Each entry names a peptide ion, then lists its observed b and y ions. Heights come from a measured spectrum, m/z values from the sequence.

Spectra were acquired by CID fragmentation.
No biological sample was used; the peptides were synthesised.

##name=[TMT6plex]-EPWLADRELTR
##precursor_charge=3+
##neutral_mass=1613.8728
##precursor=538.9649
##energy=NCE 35
175.119[8] <y1>
276.167[4] <y2>
337.701[85] <y5^2>
359.213[31] <b1>
389.251[13] <y3>
395.214[4] <y6^2>
430.733[4] <y7^2>
456.266[7] <b2>
487.275[4] <y8^2>
518.293[35] <y4>
549.301[7] <b7^2>
580.315[2] <y9^2>
613.822[15] <b8^2>
628.841[100] <y10^2>
642.345[47] <b3>
670.364[17] <b9^2>
674.394[5] <y5>
720.888[34] <b10^2>
755.429[19] <b4>
789.421[2] <y6>
826.466[7] <b5>
941.493[27] <b6>

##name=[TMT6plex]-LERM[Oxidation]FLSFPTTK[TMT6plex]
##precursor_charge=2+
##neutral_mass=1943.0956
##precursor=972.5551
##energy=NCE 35
343.254[11] <b1>
376.276[84] <y1>
472.297[16] <b2>
477.323[14] <y2>
518.297[5] <b6^2>
578.371[8] <y3>
628.398[16] <b3>
635.347[5] <b8^2>
658.860[30] <y9^2>
675.424[100] <y4>
683.873[14] <b9^2>
734.397[14] <b10^2>
736.910[41] <y10^2>
775.433[14] <b4>
784.921[30] <b11^2>
801.432[8] <y11^2>
822.492[35] <y5>
909.524[59] <y6>
922.502[57] <b5>
1022.608[14] <y7>
1035.586[19] <b6>
1122.618[14] <b7>
1169.677[14] <y8>
1269.686[49] <b8>
1316.712[8] <y9>
1467.787[5] <b10>
1472.813[11] <y10>
1568.834[27] <b11>
1601.856[5] <y11>

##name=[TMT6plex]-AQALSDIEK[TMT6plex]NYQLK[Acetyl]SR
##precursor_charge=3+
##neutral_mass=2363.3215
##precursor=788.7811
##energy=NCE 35
262.151[1] <y2>
273.174[3] <y4^2>
301.207[5] <b1>
429.266[8] <b2>
432.257[3] <y3>
500.303[10] <b3>
545.341[4] <y4>
613.387[8] <b4>
654.385[35] <y8^2>
673.399[4] <y5>
700.419[3] <b5>
707.919[10] <b9^2>
718.907[6] <y9^2>
764.940[14] <b10^2>
775.449[100] <y10^2>
815.446[48] <b6>
832.962[12] <y11^2>
836.462[6] <y6>
846.472[8] <b11^2>
876.478[9] <y12^2>
910.501[22] <b12^2>
928.530[4] <b7>
933.020[11] <y13^2>
950.505[9] <y7>
967.043[18] <b13^2>
968.539[9] <y14^2>
1032.568[14] <y15^2>
1052.096[11] <b14^2>
1057.573[11] <b8>
1095.612[13] <b15^2>
1307.763[2] <y8>
1436.806[1] <y9>